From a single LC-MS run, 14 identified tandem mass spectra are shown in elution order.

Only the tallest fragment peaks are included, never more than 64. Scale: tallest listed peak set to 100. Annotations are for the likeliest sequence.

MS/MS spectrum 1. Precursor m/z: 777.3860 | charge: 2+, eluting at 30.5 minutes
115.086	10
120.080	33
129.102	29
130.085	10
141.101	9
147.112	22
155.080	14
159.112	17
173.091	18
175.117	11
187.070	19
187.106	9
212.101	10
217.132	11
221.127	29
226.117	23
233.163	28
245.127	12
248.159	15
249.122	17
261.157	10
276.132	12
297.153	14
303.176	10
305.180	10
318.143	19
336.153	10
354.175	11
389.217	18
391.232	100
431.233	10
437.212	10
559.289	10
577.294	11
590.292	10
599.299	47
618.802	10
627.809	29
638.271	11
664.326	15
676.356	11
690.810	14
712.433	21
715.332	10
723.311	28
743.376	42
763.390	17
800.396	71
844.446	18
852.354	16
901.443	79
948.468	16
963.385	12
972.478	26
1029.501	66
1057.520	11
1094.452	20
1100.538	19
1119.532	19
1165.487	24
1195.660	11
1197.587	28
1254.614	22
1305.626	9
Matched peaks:
175.117 → y1 +R
303.176 → y3 +GA
431.233 → y4 +Q
559.289 → y6 +GA
743.376 → y8 +PS
800.396 → y9 +G
901.443 → y10 +T
972.478 → y11 +A
1029.501 → y12 +G
1100.538 → y13 +A
1197.587 → y14 +P
599.299 → y14^2+
1254.614 → y15 +G
627.809 → y15^2+
187.070 → b2 +GE
590.292 → y14-18^2+
618.802 → y15-18^2+
226.117 → internal-GPA
297.153 → internal-PAGA
Suggested sequence: GEIGPAGATGPSGAQGAR, very strong
Modified residues: none
Precursor error: -1.2 ppm
Organism: Sparus aurata

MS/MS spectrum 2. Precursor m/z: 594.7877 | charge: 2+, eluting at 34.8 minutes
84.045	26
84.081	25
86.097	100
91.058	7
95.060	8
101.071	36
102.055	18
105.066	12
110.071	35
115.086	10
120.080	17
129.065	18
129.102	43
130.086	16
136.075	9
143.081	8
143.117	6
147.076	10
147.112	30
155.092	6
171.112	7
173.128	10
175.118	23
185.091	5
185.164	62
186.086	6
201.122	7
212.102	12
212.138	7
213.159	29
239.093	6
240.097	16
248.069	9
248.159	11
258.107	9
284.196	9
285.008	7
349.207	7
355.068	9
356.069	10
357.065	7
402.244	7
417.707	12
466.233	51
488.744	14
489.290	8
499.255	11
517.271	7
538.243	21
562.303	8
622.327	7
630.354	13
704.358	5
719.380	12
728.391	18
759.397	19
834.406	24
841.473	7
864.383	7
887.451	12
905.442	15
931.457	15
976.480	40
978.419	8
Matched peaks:
175.118 → y1 +R
704.358 → y6
864.383 → y7 +C[Carbamidomethyl]
978.419 → y8 +N
538.243 → y9^2+ +P
84.045 → imm E-18
86.097 → imm L/I
102.055 → imm E
Suggested sequence: IPNC[Carbamidomethyl]TDEALR, strong
Modified residues: carbamidomethylation on C4
Precursor error: +0.3 ppm
Organism: Sparus aurata
Looks chimeric with: LVAADTEWRK, charge 2, m/z 594.82; its peaks: y1 147.112, b2 213.159, b3 284.196, y3 489.290, y5 719.380, y6 834.406, y7 905.442, y8 976.480

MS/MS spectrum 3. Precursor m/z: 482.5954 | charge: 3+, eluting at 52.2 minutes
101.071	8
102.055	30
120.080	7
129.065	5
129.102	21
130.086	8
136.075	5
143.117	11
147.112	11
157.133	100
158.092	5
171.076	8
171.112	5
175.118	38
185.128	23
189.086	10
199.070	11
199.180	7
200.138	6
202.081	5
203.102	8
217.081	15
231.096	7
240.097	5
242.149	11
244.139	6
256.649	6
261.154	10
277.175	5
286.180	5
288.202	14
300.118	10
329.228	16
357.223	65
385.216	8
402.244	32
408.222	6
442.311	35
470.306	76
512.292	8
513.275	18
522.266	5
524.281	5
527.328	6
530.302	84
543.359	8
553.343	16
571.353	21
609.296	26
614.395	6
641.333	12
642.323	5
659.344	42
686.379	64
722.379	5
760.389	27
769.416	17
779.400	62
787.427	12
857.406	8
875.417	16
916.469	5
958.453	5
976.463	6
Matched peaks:
175.118 → y1 +R
288.202 → y2 +L
402.244 → y3 +N
530.302 → y4 +Q
659.344 → y5 +E
760.389 → y6 +T
875.417 → y7 +D
976.463 → y8 +T
244.139 → b2 +RS
357.223 → b3 +L
470.306 → b4 +I
571.353 → b5 +T
286.180 → b5^2+
686.379 → b6 +D
787.427 → b7 +T
916.469 → b8 +E
158.092 → y1-17
385.216 → y3-17
512.292 → y4-18
513.275 → y4-17
641.333 → y5-18
642.323 → y5-17
857.406 → y7-18
958.453 → y8-18
553.343 → b5-18
277.175 → b5-18^2+
769.416 → b7-18
329.228 → a3
442.311 → a4
543.359 → a5
189.086 → internal-TD-28
199.070 → internal-TD-18
203.102 → internal-TE-28
217.081 → internal-TD
231.096 → internal-TE
101.071 → imm Q
102.055 → imm E
Suggested sequence: RSLITDTEQNLR, very strong
Modified residues: none
Precursor error: +0.7 ppm
Organism: Sparus aurata
Looks chimeric with: AIGISNFNK, charge 2, m/z 482.27; its peaks: y1 147.112, b2 185.128, b3 242.149, y2 261.154, y3 408.222, y4 522.266, y5 609.296, y6 722.379, y7 779.400

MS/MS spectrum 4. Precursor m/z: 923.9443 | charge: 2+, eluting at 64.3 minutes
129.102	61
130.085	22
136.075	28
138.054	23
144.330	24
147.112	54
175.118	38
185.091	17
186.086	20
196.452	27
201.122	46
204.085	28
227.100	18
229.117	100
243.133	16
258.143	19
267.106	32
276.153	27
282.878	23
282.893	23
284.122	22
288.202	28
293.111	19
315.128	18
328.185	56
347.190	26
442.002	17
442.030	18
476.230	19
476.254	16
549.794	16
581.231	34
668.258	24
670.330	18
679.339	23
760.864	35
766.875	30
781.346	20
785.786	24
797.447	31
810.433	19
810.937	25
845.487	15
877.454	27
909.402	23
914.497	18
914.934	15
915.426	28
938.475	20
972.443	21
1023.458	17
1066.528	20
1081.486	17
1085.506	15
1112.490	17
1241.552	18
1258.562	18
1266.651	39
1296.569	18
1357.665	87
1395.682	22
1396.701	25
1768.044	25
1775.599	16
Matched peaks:
147.112 → y1 +K
276.153 → y2 +E
347.190 → y3 +A
476.230 → y4 +E
938.475 → y8
1066.528 → y9 +Q
1266.651 → y11 +SL
1395.682 → y12 +E
766.875 → y13^2+ +H
186.086 → b2 +NA
315.128 → b3 +E
581.231 → b5 +HE
668.258 → b6 +S
781.346 → b7 +L
909.402 → b8 +Q
1258.562 → b11 +TTF
129.102 → y1-18
130.085 → y1-17
258.143 → y2-18
914.934 → prec-18^2+
915.426 → prec-17^2+
Suggested sequence: NAEHESLQTTFIEAEK, very strong
Modified residues: none
Precursor error: -0.2 ppm
Organism: Sparus aurata

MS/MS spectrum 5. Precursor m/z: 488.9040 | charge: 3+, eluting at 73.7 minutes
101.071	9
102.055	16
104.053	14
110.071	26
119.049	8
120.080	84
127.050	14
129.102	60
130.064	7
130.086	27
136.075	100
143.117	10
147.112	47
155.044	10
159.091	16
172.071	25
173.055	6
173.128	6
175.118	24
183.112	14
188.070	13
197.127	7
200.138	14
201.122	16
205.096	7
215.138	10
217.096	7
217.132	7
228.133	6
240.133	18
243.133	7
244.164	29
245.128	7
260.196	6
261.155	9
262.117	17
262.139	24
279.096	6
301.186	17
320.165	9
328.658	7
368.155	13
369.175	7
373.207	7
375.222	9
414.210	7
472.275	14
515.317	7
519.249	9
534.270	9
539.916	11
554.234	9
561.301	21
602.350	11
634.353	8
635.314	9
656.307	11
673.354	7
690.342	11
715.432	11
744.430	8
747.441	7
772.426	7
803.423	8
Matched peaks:
147.112 → y1 +K
261.155 → y2 +N
534.270 → y4 +C[Carbamidomethyl]L
635.314 → y5 +T
368.155 → b3 +TEH
554.234 → b4 +W
129.102 → y1-18
130.086 → y1-17
102.055 → imm E
110.071 → imm H
136.075 → imm Y
159.091 → imm W
Suggested sequence: TEHWIYTC[Carbamidomethyl]LNK, very strong
Modified residues: carbamidomethylation on C8
Precursor error: +2.3 ppm
Organism: Sparus aurata

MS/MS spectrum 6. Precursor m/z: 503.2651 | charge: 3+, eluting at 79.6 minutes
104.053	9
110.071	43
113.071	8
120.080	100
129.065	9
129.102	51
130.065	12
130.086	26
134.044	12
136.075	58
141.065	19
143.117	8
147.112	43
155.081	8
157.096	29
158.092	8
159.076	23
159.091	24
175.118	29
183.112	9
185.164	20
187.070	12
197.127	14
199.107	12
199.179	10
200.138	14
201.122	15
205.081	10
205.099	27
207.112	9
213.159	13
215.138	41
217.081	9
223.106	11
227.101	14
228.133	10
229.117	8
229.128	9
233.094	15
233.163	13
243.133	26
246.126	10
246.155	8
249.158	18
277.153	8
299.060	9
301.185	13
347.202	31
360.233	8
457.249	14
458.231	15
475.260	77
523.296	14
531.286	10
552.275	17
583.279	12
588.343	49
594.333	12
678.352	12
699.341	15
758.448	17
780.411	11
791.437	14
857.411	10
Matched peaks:
175.118 → y1 +R
246.155 → y2 +A
347.202 → y3 +T
475.260 → y4 +Q
588.343 → y5 +I
758.448 → y7 +GL
233.094 → b2 +TM
158.092 → y1-17
229.128 → y2-17
457.249 → y4-18
458.231 → y4-17
205.099 → a2
104.053 → imm M
Suggested sequence: TMLESSTGLIQTAR, very strong
Modified residues: none
Precursor error: +1.5 ppm
Organism: Sparus aurata
Looks chimeric with: GETARLEIEPEWAYGRK, charge 4, m/z 502.01; its peaks: y1 147.112, b2 187.070, y3 360.233, y4 523.296, y5 594.333, y6 780.411

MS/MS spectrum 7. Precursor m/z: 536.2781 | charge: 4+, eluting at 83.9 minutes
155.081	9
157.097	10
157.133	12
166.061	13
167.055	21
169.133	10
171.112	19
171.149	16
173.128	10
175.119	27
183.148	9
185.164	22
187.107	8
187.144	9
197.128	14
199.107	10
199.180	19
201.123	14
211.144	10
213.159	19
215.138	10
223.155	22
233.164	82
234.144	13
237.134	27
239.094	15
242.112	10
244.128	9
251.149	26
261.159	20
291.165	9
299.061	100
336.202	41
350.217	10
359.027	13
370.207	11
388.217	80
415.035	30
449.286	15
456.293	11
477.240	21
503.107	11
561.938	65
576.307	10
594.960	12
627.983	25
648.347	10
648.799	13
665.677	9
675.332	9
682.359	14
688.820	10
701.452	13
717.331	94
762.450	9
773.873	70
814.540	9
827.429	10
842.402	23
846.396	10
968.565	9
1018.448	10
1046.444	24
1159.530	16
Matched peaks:
234.144 → y2 +SK
291.165 → y3 +G
388.217 → y4 +P
846.396 → y9
688.820 → y14^2+
717.331 → y15^2+ +G
773.873 → y16^2+ +L
842.402 → y17^2+ +H
561.938 → y17^3+
594.960 → y18^3+ +V
627.983 → y19^3+ +V
665.677 → y20^3+ +L
261.159 → b2 +FL
370.207 → y4-18
233.164 → a2
242.112 → internal-PGS
336.202 → internal-VVH
350.217 → internal-VHL
449.286 → internal-LVVH
Suggested sequence: FLVVHLGGTSREGGQSEPGSK, very strong
Modified residues: none
Precursor error: -1.5 ppm
Organism: Sparus aurata

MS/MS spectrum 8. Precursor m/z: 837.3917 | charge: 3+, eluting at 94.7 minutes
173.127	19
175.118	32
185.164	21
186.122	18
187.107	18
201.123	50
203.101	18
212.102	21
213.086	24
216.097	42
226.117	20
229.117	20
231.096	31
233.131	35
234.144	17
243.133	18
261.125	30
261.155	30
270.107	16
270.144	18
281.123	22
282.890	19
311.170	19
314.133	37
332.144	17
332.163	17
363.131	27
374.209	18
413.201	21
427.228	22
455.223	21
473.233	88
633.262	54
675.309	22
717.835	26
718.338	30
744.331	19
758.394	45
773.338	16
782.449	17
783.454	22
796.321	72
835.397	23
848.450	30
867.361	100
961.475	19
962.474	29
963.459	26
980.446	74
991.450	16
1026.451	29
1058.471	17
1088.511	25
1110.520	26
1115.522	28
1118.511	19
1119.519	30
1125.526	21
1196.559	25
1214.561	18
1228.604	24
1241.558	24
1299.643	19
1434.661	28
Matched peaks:
261.155 → y3 +GGK
473.233 → y5 +PD
633.262 → y6 +C[Carbamidomethyl]
796.321 → y7 +Y
867.361 → y8 +A
980.446 → y9 +L
1434.661 → y15
717.835 → y15^2+
187.107 → b2 +SV
186.122 → y2-18
455.223 → y5-18
1119.519 → y11-17
744.331 → b8-18
212.102 → internal-PGG
270.107 → internal-PDG
718.338 → y15^2+ 13C
Suggested sequence: SVSGC[Carbamidomethyl]SLAVQSPGGSGVLAYC[Carbamidomethyl]PDGGK, strong
Modified residues: carbamidomethylation on C5 and carbamidomethylation on C21
Precursor error: -1.8 ppm
Organism: Sparus aurata

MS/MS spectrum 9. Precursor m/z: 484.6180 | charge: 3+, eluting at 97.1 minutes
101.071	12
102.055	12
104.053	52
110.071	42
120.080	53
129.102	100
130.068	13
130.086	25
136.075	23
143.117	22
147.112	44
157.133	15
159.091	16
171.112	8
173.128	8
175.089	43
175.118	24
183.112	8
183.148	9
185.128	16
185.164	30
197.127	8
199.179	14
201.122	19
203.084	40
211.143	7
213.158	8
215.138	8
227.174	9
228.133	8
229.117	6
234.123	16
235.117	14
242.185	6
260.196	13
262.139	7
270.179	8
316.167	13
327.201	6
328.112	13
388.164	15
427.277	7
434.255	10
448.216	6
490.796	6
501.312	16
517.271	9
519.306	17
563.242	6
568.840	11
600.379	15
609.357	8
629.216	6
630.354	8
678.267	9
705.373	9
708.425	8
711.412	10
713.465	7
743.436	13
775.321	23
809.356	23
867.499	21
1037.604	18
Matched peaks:
147.112 → y1 +K
260.196 → y2 +L
711.412 → y6
867.499 → y8 +GV
434.255 → y8^2+
490.796 → y9^2+ +L
1037.604 → y10 +G
519.306 → y10^2+
568.840 → y11^2+ +V
203.084 → b2 +MA
316.167 → b3 +L
129.102 → y1-18
130.086 → y1-17
242.185 → y2-18
175.089 → a2
228.133 → internal-GLG
270.179 → internal-LVG
327.201 → internal-VGLG
104.053 → imm M
110.071 → imm H
Suggested sequence: MALVGLGVNHTVLK, very strong
Modified residues: none
Precursor error: -0.6 ppm
Organism: Sparus aurata

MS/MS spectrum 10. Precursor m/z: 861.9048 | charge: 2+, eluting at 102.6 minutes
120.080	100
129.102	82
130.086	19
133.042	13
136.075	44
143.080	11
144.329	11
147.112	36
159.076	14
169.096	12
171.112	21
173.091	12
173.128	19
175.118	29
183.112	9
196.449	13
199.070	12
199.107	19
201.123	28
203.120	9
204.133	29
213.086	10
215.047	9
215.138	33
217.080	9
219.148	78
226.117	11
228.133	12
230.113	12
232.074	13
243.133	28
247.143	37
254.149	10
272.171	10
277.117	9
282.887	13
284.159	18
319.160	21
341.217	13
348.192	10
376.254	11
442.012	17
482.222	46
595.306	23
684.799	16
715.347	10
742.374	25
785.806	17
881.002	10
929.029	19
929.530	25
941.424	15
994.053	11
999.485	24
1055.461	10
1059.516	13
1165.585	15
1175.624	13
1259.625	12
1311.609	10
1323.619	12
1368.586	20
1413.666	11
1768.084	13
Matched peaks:
147.112 → y1 +K
204.133 → y2 +G
319.160 → y3 +D
482.222 → y4 +Y
595.306 → y5 +I
742.374 → y6 +F
1059.516 → y9 +GM[Oxidation]I
247.143 → b2 +FV
348.192 → b3 +T
129.102 → y1-18
130.086 → y1-17
1311.609 → y13-64
219.148 → a2
120.080 → imm F
136.075 → imm Y
Suggested sequence: FVTSGGDGM[Oxidation]IFIYDGK, very strong
Modified residues: oxidation on M9
Precursor error: -1.2 ppm
Organism: Sparus aurata

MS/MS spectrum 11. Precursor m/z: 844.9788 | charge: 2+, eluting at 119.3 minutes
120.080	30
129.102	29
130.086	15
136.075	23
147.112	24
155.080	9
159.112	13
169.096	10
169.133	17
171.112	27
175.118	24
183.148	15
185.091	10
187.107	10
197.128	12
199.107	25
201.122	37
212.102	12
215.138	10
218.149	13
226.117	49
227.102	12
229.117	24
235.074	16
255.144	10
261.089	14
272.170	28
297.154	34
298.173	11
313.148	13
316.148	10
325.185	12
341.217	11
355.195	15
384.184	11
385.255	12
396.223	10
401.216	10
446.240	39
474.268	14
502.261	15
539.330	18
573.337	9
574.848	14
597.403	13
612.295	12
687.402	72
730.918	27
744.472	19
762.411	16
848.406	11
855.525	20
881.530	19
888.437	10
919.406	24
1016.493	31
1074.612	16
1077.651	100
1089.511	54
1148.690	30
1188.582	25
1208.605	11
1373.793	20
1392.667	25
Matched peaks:
175.118 → y1 +R
272.170 → y2 +P
385.255 → y3 +I
597.403 → y5 +LV
744.472 → y6 +F
881.530 → y7 +H
1077.651 → y9 +PV
539.330 → y9^2+
1148.690 → y10 +A
574.848 → y10^2+
1373.793 → y12 +PQ
687.402 → y12^2+
730.918 → y13^2+ +S
229.117 → b2 +DI
316.148 → b3 +S
612.295 → b6 +PQA
255.144 → y2-17
201.122 → a2
169.096 → internal-AP
169.133 → internal-PV-28
185.091 → internal-SP
197.128 → internal-PV
226.117 → internal-PQ
297.154 → internal-PQA
313.148 → internal-SPQ
384.184 → internal-SPQA
396.223 → internal-QAPV
120.080 → imm F
Suggested sequence: DISPQAPVHFLVIPR, very strong
Modified residues: none
Precursor error: +1.2 ppm
Organism: Sparus aurata
Looks chimeric with: TPVGFVGLGNMGNPMAK, charge 2, m/z 845.43; its peaks: y1 147.112, b2 199.107, y2 218.149, b3 298.173, b4 355.195, y4 446.240, b5 502.261, y9 919.406, y11 1089.511, y12 1188.582, y14 1392.667

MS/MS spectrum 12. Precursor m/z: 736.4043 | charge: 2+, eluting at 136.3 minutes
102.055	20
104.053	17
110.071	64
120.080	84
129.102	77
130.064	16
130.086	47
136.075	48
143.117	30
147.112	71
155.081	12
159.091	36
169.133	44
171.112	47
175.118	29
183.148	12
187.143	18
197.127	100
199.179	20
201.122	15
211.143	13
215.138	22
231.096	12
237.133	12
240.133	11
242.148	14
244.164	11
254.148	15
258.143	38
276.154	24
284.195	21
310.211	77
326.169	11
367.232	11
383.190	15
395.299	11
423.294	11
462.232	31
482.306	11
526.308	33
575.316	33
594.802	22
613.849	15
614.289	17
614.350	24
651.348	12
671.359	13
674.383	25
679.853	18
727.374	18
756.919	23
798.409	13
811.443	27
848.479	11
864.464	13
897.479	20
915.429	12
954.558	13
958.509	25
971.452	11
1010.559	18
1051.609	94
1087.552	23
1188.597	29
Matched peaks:
147.112 → y1 +K
276.154 → y2 +E
462.232 → y3 +W
575.316 → y4 +L
674.383 → y5 +V
811.443 → y6 +H
958.509 → y7 +F
1087.552 → y8 +E
1188.597 → y9 +T
594.802 → y9^2+
651.348 → y10^2+ +L
679.853 → y11^2+ +G
171.112 → b2 +LG
284.195 → b3 +L
798.409 → b7
897.479 → b8 +V
1010.559 → b9 +L
129.102 → y1-18
130.086 → y1-17
258.143 → y2-18
367.232 → b4-18
143.117 → a2
187.143 → internal-LT-28
197.127 → internal-LT-18
215.138 → internal-LT
231.096 → internal-TE
237.133 → internal-HV
102.055 → imm E
110.071 → imm H
120.080 → imm F
159.091 → imm W
Suggested sequence: LGLTEFHVLWEK, very strong
Modified residues: none
Precursor error: +4.7 ppm

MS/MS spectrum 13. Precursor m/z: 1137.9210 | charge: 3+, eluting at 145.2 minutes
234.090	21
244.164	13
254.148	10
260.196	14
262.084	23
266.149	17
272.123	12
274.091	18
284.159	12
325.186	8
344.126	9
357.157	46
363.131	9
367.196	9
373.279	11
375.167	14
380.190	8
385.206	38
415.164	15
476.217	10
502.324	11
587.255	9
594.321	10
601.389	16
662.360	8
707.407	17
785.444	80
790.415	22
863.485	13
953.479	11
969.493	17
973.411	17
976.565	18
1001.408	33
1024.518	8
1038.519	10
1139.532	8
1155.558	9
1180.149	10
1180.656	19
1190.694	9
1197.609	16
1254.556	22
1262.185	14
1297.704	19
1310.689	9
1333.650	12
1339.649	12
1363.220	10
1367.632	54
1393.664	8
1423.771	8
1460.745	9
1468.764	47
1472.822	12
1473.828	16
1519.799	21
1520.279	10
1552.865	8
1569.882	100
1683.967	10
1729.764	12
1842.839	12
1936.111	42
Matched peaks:
260.196 → y2 +LK
373.279 → y3 +L
502.324 → y4 +E
601.389 → y5 +V
863.485 → y7 +FD
976.565 → y8 +I
1190.694 → y10 +TL
1472.822 → y13 +PNA
1569.882 → y14 +P
785.444 → y14^2+
1936.111 → y18
1180.149 → y23^2+
1468.764 → y28^2+
375.167 → b3 +ITC[Carbamidomethyl]
476.217 → b4 +T
1729.764 → b17
1842.839 → b18 +I
1552.865 → y14-17
357.157 → b3-18
1339.649 → b26-18^2+
234.090 → internal-TC[Carbamidomethyl]-28
254.148 → internal-PGV
262.084 → internal-TC[Carbamidomethyl]
344.126 → internal-PDM
363.131 → internal-TC[Carbamidomethyl]T
380.190 → internal-PPNA
415.164 → internal-PDMA
594.321 → internal-PPNATL
1180.656 → y23^2+ 13C
1473.828 → y13 13C
Suggested sequence: ITC[Carbamidomethyl]TPDMAYGATGHPGVIPPNATLIFDVELLK, strong
Modified residues: carbamidomethylation on C3
Precursor error: +4.6 ppm
Organism: Sparus aurata

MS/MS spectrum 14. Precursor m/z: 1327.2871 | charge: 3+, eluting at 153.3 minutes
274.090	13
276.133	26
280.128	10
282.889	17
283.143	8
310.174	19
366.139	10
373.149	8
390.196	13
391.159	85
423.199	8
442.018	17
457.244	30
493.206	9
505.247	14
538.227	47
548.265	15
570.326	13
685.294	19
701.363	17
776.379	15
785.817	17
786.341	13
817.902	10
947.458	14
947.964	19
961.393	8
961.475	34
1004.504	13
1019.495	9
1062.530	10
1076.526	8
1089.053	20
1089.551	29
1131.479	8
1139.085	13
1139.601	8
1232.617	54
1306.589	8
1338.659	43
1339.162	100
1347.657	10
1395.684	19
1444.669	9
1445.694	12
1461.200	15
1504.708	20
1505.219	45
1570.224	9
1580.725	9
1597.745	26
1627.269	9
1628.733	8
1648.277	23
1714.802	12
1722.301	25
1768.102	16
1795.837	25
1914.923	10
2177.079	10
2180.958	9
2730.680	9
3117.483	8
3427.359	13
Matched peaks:
310.174 → y2 +YK
457.244 → y3 +F
570.326 → y4 +L
701.363 → y5 +M
961.475 → y7 +PY
1062.530 → y8 +T
1347.657 → y11 +DGI
947.458 → y15^2+
2177.079 → y18 +GLL
1089.053 → y18^2+
1338.659 → y23^2+
1395.684 → y24^2+ +N
1461.200 → y25^2+ +M
1504.708 → y26^2+ +S
1597.745 → y28^2+ +GE
1648.277 → y29^2+ +T
391.159 → b3 +DFQ
538.227 → b4 +F
685.294 → b5 +F
786.341 → b6 +T
373.149 → b3-18
276.133 → internal-FQ
423.199 → internal-FQF
493.206 → internal-TPYM
505.247 → internal-PYML
947.964 → y15^2+ 13C
1089.551 → y18^2+ 13C
1339.162 → y23^2+ 13C
1505.219 → y26^2+ 13C
Suggested sequence: DFQFFTGESMNPDGMVGLLNFREDGITPYMLFYK, very strong
Modified residues: none
Precursor error: +2.2 ppm
Organism: Sparus aurata

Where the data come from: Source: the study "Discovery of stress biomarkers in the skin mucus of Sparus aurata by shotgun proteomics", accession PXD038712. The specimen is from Sparus aurata. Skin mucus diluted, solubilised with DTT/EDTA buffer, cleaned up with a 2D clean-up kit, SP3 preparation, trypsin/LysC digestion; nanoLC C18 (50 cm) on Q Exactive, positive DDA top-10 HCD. Conditions of this sample: material: skin mucus; treatment: hypoxia. Enzyme: trypsin. Source instrument: Q Exactive.